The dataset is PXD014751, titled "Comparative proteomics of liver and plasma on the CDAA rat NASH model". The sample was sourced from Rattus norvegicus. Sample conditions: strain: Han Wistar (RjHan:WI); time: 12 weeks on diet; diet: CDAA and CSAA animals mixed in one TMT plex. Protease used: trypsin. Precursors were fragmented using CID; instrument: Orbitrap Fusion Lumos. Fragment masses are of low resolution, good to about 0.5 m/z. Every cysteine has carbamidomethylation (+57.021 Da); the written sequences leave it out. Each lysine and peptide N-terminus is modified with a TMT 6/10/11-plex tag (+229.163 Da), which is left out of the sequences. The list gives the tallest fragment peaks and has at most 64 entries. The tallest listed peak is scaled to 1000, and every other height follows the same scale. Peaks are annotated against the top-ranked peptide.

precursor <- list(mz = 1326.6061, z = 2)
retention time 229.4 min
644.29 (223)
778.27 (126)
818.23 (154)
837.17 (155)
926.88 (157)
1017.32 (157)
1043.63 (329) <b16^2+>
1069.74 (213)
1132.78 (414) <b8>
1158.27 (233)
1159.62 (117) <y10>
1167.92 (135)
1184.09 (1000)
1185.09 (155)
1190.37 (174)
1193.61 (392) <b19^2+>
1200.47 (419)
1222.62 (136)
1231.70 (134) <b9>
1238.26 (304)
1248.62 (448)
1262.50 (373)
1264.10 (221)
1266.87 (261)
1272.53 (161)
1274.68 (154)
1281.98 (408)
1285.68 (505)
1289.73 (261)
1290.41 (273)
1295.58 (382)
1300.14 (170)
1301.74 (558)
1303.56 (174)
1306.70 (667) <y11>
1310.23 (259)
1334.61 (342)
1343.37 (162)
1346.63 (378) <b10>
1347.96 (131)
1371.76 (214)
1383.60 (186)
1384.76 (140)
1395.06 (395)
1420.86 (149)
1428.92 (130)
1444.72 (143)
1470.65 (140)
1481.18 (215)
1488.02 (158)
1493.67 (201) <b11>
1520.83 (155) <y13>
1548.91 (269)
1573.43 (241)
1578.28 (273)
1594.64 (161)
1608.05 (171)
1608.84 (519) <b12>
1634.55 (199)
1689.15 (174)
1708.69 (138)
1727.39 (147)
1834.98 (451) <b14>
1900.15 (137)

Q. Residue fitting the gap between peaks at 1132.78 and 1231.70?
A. For a gap of 98.92, the match is valine (V), with residue mass 99.07.

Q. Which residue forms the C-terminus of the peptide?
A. F, that is, phenylalanine.

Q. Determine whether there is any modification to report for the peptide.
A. None to report.

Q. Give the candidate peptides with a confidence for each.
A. {"VLSDDEEDVDFDIIHNANDTF": "near certain, 99%"}

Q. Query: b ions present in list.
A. b8, b9, b10, b11, b12, b14, b16 and b19.

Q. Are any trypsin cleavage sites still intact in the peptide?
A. No, none.